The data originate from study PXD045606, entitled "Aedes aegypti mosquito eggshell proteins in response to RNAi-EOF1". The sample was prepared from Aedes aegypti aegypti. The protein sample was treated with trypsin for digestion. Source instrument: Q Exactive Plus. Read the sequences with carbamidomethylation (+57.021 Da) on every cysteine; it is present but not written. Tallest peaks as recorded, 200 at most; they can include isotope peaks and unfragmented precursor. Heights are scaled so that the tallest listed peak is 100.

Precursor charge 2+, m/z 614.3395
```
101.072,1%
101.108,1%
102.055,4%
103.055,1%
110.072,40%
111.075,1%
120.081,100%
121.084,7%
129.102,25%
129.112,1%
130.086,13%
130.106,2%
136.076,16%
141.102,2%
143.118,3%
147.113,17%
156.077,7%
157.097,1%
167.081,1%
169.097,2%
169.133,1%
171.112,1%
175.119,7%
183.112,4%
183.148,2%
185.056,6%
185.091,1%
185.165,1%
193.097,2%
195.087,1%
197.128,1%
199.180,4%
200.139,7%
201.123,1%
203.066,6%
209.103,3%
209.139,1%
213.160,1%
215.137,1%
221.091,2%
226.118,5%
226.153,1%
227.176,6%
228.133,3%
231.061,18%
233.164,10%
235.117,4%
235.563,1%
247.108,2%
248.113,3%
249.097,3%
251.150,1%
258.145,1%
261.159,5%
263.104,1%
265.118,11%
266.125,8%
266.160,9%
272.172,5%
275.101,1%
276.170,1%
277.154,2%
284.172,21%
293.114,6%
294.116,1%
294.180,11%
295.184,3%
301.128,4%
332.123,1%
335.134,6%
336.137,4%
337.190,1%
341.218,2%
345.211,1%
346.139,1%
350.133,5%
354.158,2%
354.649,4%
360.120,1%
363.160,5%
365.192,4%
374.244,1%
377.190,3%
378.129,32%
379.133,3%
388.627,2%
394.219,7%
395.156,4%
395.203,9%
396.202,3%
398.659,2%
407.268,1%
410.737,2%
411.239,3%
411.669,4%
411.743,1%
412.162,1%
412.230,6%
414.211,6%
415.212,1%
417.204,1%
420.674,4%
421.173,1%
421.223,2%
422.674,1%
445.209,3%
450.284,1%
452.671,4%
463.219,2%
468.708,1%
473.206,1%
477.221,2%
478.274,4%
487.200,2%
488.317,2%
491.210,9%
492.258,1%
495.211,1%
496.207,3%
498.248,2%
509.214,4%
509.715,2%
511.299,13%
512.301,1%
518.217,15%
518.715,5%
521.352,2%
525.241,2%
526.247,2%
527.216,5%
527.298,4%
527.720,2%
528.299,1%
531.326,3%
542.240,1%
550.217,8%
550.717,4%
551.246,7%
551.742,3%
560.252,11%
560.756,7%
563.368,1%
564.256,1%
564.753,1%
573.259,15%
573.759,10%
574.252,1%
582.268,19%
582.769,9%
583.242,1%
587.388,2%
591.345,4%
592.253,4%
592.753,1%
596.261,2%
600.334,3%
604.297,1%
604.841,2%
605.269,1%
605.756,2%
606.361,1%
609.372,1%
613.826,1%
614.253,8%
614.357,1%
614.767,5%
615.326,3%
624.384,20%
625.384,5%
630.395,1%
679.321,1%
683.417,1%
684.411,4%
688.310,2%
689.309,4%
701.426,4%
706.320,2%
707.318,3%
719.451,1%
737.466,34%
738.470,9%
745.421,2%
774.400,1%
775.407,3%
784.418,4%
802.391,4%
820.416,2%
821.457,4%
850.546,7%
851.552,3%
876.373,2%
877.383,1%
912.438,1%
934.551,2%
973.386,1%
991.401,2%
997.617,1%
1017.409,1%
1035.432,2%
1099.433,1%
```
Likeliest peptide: DDFILLVQHK, firm
Calculated monoisotopic mass: 1226.6659 Da
Error: -1.2 ppm
Bond coverage: 8 of 9
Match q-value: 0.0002
Protein: AAEL008829-PA (AaeL_AAEL008829, A0A1S4FKP5)
Protein positions: 405-414
Fragment matches: 147.11 is y1 | 284.17 is y2 | 412.23 is y3 | 511.30 is y4 | 624.38 is y5 | 737.47 is y6 | 850.55 is y7 | 997.62 is y8 | 231.06 is b2 | 378.13 is b3 | 491.21 is b4 | 604.30 is b5 | 129.10 is y1-H2O | 130.09 is y1-NH3 | 266.16 is y2-H2O | 394.22 is y3-H2O | 395.20 is y3-NH3 | 360.12 is b3-H2O | 473.21 is b4-H2O | 203.07 is a2 | 350.13 is a3 | 463.22 is a4 | 185.17 is internal LV-CO | 199.18 is internal IL-CO | 200.14 is internal VQ-CO | 213.16 is internal LV | 227.18 is internal IL | 228.13 is internal VQ | 233.16 is internal FI-CO | 261.16 is internal FI | 263.10 is internal DF | 266.13 is internal QH | 341.22 is internal LVQ | 365.19 is internal VQH | 374.24 is internal FIL | 478.27 is internal LVQH | 101.07 is imm. Q | 101.11 is imm. K | 110.07 is imm. H | 120.08 is imm. F | 111.08 is imm. H isotope | 121.08 is imm. F isotope | 130.11 is y1-H2O isotope | 379.13 is b3 isotope | 512.30 is y4 isotope | 625.38 is y5 isotope | 738.47 is y6 isotope | 851.55 is y7 isotope